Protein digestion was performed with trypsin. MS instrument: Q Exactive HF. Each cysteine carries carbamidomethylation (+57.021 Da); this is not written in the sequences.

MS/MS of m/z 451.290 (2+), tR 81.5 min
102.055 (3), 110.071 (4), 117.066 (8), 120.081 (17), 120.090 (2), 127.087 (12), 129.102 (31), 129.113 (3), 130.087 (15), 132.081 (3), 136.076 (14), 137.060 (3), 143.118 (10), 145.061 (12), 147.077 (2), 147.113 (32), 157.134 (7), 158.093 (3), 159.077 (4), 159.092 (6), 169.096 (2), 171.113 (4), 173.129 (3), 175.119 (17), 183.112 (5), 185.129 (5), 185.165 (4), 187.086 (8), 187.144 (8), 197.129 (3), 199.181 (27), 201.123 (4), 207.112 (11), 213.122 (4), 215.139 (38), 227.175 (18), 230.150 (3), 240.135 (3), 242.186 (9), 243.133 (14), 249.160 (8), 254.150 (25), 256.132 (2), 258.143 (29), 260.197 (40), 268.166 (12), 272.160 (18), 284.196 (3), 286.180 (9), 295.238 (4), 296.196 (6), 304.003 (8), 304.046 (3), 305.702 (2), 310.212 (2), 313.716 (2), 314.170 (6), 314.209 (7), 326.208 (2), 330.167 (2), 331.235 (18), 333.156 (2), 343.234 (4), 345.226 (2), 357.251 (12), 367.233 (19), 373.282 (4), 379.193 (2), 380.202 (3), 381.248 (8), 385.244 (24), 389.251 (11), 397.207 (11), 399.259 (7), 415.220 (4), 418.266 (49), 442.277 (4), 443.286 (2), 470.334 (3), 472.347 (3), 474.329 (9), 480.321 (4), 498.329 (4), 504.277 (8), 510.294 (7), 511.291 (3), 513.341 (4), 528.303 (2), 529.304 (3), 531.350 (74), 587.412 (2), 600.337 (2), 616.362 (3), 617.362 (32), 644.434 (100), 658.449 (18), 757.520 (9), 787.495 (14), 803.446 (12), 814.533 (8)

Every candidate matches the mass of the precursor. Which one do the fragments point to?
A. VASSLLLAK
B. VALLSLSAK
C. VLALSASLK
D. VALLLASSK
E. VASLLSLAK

VASLLSLAK (E). Matched b and y ions: 5 for A, 4 for B, 4 for C, 3 for D and 7 for E.

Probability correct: 0.98
Peak assignments: 129.102 y1-H2O, 130.087 y1-NH3, 143.118 a2, 147.113 y1, 171.113 b2, 201.123 y2-NH3, 230.150 a3, 240.135 b3-H2O, 254.150 int(ASL-H2O), 258.143 b3, 272.160 int(ASL), 313.716 y6-H2O^2, 314.209 y3-NH3, 331.235 y3, 385.244 int(ASLL), 418.266 y4, 513.341 y5-H2O, 531.350 y5, 644.434 y6
Probably co-isolated: VWLDTIR, charge 2, m/z 451.76; its peaks: 175.119 y1, 389.251 y3, 504.277 y4, 617.362 y5, 803.446 y6